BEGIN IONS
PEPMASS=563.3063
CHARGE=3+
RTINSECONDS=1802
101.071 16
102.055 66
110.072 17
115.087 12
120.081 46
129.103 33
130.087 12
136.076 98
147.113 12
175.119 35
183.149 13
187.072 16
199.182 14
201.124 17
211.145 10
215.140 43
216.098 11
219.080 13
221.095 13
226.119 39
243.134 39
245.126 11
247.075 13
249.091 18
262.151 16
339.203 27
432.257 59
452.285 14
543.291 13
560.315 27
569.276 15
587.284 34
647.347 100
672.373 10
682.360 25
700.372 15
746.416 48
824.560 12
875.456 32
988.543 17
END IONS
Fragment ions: Imm-Q 101.071, Imm-E 102.055, y1 175.119, internal-LS 201.124, internal-LE-CO 215.140, internal-SQ 216.098, a2 221.095, internal-PQ 226.119, internal-LE 243.134, y2-NH3 245.126, b2 249.091, y2 262.151, internal-PQL 339.203, y4 432.257, internal-PQLL 452.285, y5-NH3 543.291, y5 560.315, b5-H2O 569.276, b5 587.284, y6 647.347, a6 672.373, b6-H2O 682.360, b6 700.372, y7 746.416, y8 875.456, y9 988.543
Proposed peptide: M[+15.9949]TPQLLLEVSQGLSR
Certainty: 99%
Alternatives: none close
Modified residues: oxidation on M1; Molecular formula: C72H126N20O24S; Theoretical neutral mass: 1686.8975 Da; Explained intensity: 70%; Bond coverage: 10 of 14; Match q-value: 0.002; Protein match: Talin rod domain-containing protein 1 (TLNRD1, Q9H1K6); Location: 175-189; Observed mass: 1686.897 Da; Cleavage: one end was not made by the enzyme; Order not fixed by the main ion series: M1-T2, P3-L5, G12-L13

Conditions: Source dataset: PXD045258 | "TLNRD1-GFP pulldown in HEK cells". The sample was taken from Homo sapiens. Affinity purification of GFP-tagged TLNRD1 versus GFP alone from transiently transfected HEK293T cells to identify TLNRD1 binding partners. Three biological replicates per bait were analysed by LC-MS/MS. Recorded for this sample: strain: HEK293T; material: cell lysate; genotype: transient expression of GFP-TLNRD1; treatment: GFP-TLNRD1 bait; medium: DMEM with 10% fetal bovine serum; extract: GFP-Trap pulldown. The digestion used trypsin. Spectra were recorded on Orbitrap Fusion Lumos using HCD fragmentation.